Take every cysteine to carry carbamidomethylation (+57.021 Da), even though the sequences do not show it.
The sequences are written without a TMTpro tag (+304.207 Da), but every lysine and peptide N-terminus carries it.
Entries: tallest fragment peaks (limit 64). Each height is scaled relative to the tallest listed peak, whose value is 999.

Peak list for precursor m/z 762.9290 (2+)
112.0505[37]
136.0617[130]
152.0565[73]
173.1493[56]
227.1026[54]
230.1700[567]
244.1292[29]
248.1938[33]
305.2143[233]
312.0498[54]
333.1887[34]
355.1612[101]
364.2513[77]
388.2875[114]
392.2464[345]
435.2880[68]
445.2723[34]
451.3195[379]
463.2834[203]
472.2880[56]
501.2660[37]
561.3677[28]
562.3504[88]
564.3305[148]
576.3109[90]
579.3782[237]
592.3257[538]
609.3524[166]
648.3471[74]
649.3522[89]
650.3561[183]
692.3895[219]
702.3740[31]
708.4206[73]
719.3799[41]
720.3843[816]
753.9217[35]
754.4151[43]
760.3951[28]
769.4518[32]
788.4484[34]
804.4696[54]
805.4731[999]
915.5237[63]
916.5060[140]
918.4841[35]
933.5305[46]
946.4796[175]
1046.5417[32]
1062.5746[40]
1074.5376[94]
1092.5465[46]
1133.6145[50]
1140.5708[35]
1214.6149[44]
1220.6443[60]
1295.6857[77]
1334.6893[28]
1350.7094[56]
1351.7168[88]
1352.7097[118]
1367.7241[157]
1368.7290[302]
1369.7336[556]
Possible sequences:
1. SAEQPEQK 0.99
PTMs: only the fixed ones
Bonds covered: 7 of 7
Protein match: A-kinase anchor protein 12 (AKAP12, Q02952)
Neutral mass: 1523.843 Da
Annotated peaks:
451.3195 y1
579.3782 y2
708.4206 y3
805.4731 y4
933.5305 y5
1062.5746 y6
1133.6145 y7
392.2464 b1
463.2834 b2
592.3257 b3
720.3843 b4
946.4796 b6
1074.5376 b7
561.3677 y2-18
562.3504 y2-17
788.4484 y4-17
915.5237 y5-18
916.5060 y5-17
445.2723 b2-18
702.3740 b4-18
364.2513 a1
435.2880 a2
564.3305 a3
692.3895 a4
918.4841 a6
1046.5417 a7
753.9217 precursor-18^2+
754.4151 precursor-17^2+
227.1026 internal-PE
355.1612 internal-EQP
305.2143 cleaved tag

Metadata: The biological material was derived from Homo sapiens. Digested with trypsin. Mass spectrometer: Orbitrap Exploris 480. Fragmentation method: HCD.